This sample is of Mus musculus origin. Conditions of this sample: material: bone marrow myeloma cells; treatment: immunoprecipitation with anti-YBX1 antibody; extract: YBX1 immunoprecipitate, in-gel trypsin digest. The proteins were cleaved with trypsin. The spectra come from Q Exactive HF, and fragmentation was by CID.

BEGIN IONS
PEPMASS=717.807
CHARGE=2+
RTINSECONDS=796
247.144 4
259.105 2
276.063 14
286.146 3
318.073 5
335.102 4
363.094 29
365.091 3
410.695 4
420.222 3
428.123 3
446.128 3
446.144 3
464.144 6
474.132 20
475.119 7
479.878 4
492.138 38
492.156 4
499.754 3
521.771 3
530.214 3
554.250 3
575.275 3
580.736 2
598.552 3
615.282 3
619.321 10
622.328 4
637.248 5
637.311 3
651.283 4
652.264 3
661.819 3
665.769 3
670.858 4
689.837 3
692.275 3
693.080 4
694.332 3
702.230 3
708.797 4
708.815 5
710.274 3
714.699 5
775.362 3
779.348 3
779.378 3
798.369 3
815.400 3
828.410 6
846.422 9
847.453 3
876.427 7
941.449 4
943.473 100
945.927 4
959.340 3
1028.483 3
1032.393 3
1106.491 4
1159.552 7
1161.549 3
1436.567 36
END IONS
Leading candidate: C(cam)DSEPEPGSLSEK (probable)
Explained intensity: 53% | Bonds covered: 5 of 12 | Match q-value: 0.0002 | From protein: Signal-induced proliferation-associated protein 1 (Sipa1, P46062) | Location: 960-972 | Taxon: Mus musculus | Neutral mass: 1433.599 Da | Residues whose order the peaks leave open: C1-D2, E6-S9, L10-K13
Ion assignments: 846.422 is y8 | 943.473 is y9 | 1159.552 is y11 | 276.063 is b2 | 363.094 is b3 | 492.138 is b4 | 959.340 is b9 | 828.410 is y8-H2O | 474.132 is b4-H2O | 335.102 is a3 | 464.144 is a4 | 708.797 is parent-H2O++